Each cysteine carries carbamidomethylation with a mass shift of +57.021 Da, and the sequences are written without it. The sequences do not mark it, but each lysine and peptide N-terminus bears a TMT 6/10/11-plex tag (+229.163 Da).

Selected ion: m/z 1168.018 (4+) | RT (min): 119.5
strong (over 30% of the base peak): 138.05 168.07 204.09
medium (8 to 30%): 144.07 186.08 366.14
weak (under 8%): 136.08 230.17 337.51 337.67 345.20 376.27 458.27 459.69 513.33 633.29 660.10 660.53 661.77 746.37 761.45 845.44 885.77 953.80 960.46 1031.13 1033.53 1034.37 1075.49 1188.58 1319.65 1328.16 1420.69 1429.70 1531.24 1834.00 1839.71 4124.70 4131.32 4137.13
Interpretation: DQCIVDDITYNVNDTFHK with an N-glycan of about 2013 Da, composition not settled, taking the precursor as the M+1 isotope peak
Chance of being right: 0.90
Close rivals: none
Identified fragments:
136.08	immonium Y
138.05	ox HexNAc fragment
144.07	ox HexNAc fragment
168.07	ox HexNAc-2H2O
186.08	ox HexNAc-H2O
204.09	ox HexNAc
230.17	tag ion
345.20	b1
366.14	ox HexHexNAc
376.27	y1
513.33	y2
633.29	b3
746.37	b4
761.45	y4
845.44	b5
885.77	Y0³⁺
960.46	b6
1075.49	b7
1188.58	b8
1328.16	Y0²⁺
1429.70	Y1²⁺
1531.24	Y2²⁺

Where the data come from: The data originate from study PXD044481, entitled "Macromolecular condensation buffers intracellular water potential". organism=Mus musculus. Experimental condition: material: primary lung fibroblasts; tmt channels: control, hypoosmotic, hyperosmotic, low temperature, high temperature (duplicates) mixed in one run. The digest was prepared with trypsin. Data were collected with HCD fragmentation on Q Exactive.